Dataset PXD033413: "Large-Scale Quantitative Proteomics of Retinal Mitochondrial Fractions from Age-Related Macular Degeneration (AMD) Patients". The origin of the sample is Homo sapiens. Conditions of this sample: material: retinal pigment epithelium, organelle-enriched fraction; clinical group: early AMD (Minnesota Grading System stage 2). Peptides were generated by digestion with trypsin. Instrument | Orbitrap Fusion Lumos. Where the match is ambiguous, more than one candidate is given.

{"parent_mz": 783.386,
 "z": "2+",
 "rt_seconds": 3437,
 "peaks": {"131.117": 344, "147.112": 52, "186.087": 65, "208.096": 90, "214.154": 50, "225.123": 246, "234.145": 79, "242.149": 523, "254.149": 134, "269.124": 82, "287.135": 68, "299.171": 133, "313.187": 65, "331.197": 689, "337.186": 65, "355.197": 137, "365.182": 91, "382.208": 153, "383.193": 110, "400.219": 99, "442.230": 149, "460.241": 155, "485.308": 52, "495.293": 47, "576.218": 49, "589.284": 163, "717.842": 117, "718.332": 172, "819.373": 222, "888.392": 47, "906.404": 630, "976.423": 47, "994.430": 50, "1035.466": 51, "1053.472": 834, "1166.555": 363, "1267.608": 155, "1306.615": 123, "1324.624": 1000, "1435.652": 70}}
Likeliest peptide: LQGTLFSTEEEPSK (near certain)
Mods: none; Molecular formula: C68H108N16O26; Monoisotopic mass: 1564.7621 Da; Intensity explained: 84%; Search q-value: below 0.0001; Source protein: Carbonic anhydrase 14 (CA14, Q9ULX7); Order not shown by the fragments: L1-Q2, T8-E9
Peak annotations:
- y12, 1324.624
- y9, 1053.472
- y3, 331.197
- y8, 906.404
- b2, 242.149
- y10, 1166.555
- b2-NH3, 225.123
- y7, 819.373
- y5, 589.284
- y4, 460.241
- y11, 1267.608
- b4-H2O, 382.208
- y4-H2O, 442.230
- b3, 299.171
- y12-H2O, 1306.615
- y13-H2O++, 717.842
- b4-NH3, 383.193
- b4, 400.219
- int. QGT-H2O, 269.124
- y2, 234.145
- y13-NH3, 1435.652
- int. QGT, 287.135
- int. QG, 186.087
- y3-H2O, 313.187
- y1, 147.112
- y9-H2O, 1035.466
- a2, 214.154
- y8-H2O, 888.392
- b5-H2O, 495.293